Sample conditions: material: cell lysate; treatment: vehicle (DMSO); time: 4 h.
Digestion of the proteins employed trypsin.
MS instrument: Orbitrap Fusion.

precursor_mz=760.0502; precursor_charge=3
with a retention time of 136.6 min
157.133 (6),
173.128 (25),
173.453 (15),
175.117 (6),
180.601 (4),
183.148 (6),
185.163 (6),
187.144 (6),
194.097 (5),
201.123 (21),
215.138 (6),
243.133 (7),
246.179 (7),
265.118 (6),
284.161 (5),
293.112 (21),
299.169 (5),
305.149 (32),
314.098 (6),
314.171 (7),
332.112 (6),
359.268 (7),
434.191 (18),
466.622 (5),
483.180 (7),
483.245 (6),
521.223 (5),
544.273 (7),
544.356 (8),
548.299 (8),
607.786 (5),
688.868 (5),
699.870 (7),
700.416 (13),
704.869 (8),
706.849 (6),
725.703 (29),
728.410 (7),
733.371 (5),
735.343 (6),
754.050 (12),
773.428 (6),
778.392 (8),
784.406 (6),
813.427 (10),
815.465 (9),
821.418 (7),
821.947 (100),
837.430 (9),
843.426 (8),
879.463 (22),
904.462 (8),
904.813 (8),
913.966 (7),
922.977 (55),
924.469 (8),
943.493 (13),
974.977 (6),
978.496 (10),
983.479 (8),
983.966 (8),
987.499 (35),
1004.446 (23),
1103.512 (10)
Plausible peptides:
1. (fo)-IYESDPFARLDQDGVGQLVK [0.35]
Observed mass: 2277.129 Da
Fragment matches: 246.179 (y2), 265.118 (int. YE-CO), 293.112 (int. YE), 299.169 (int. GQL), 305.149 (b2), 359.268 (y3), 434.191 (b3), 521.223 (b4), 754.050 (precursor-H2O+++), 773.428 (y14++), 813.427 (y15-NH3++), 815.465 (y8), 821.947 (y15++), 879.463 (y16++), 913.966 (y17-H2O++), 922.977 (y17++), 978.496 (y18-H2O++), 987.499 (y18++)